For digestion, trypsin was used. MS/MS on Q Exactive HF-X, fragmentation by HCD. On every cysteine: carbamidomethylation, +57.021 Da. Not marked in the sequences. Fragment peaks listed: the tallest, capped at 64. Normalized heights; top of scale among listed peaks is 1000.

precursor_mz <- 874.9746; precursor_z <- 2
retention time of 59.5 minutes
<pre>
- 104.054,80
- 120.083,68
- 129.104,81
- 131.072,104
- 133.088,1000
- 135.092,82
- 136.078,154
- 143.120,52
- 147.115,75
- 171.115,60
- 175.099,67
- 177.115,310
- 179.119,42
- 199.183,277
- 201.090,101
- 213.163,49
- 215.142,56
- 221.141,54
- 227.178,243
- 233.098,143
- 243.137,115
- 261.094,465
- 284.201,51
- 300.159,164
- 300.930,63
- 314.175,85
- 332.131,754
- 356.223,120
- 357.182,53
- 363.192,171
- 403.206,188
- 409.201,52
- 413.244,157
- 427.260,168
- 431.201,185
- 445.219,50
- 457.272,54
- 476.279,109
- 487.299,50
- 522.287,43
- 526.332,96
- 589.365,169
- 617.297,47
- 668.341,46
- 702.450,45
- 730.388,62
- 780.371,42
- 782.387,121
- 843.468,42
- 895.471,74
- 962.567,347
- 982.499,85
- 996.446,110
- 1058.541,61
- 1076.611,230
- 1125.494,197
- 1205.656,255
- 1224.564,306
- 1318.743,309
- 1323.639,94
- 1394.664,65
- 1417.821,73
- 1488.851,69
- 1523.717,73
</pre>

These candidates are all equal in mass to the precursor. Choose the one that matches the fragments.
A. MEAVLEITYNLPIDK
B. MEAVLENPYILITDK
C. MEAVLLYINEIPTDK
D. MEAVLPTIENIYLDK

B, sequence MEAVLENPYILITDK.

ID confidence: very strong, 99%
Labelled peaks: 104.054 (immonium M), 129.104 (y1-H2O), 136.078 (immonium Y), 147.115 (y1), 233.098 (a2), 261.094 (b2), 284.201 (int AVL), 300.159 (int EAV), 332.131 (b3), 357.182 (int LEN), 363.192 (y3), 403.206 (a4), 413.244 (int EAVL), 431.201 (b4), 476.279 (y4), 487.299 (int PYIL), 589.365 (y5), 702.450 (y6), 962.567 (y8), 1076.611 (y9), 1205.656 (y10), 1318.743 (y11), 1417.821 (y12), 1488.851 (y13)
Further peaks fit a co-eluting peptide: LIEAVVETDEELMMK, 2+, precursor 875.44. Ions: 227.178 (b2), 356.223 (b3), 409.201 (y3), 427.260 (b4), 522.287 (y4), 526.332 (b5), 780.371 (y6), 996.446 (y8), 1125.494 (y9), 1224.564 (y10), 1323.639 (y11), 1394.664 (y12), 1523.717 (y13)